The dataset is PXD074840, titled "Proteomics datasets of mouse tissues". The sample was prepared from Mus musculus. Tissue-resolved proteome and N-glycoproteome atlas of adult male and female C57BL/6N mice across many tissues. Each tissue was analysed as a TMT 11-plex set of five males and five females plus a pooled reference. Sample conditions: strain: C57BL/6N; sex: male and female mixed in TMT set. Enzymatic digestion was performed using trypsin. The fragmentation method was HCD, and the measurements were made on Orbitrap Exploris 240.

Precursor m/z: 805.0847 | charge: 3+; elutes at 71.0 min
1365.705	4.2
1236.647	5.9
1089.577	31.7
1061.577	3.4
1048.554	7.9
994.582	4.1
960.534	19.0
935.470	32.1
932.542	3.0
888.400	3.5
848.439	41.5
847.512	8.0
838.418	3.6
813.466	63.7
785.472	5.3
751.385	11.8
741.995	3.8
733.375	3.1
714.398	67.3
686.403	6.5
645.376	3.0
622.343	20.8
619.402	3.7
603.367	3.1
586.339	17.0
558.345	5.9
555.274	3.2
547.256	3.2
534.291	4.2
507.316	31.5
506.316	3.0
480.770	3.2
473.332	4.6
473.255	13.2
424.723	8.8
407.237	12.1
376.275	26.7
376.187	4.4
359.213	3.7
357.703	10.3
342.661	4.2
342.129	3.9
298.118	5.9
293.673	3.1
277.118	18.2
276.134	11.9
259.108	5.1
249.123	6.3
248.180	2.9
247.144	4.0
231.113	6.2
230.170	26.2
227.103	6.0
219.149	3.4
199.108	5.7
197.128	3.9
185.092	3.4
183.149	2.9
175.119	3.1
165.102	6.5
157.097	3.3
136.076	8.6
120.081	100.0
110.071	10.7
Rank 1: [+229.1629]-ENIQVFEFELPSEDMK[+229.1629]
Certainty: fairly high
Lower-ranked matches: nothing close
Formula: C103[13C]8H171N21[15N]2O34S
Share of listed intensity explained: 72%
Cleavages seen: 15 of 15
Protein match: Aldo-keto reductase family 1, member C19 (Akr1c19, G3X9Y6)
Location: 279-294
Protein's organism: Mus musculus
Measured neutral mass: 2412.232 Da
Annotated peaks: {"imm. F": 120.081, "internal PS-CO": 157.097, "internal PS": 185.092, "internal VF-CO": 219.149, "cleaved tag": 230.170, "internal VF": 247.144, "internal FE-CO": 249.123, "internal FE-H2O": 259.108, "internal FE": 277.118, "b1": 359.213, "internal VFE": 376.187, "y1": 376.275, "b2": 473.255, "y2": 507.316, "a3": 558.345, "b3": 586.339, "y3": 622.343, "a4": 686.403, "b4": 714.398, "y4-H2O": 733.375, "y4": 751.385, "a5": 785.472, "b5": 813.466, "y5": 838.418, "a6": 932.542, "y6": 935.470, "b6": 960.534, "y7": 1048.554, "a7": 1061.577, "b7": 1089.577, "b8": 1236.647}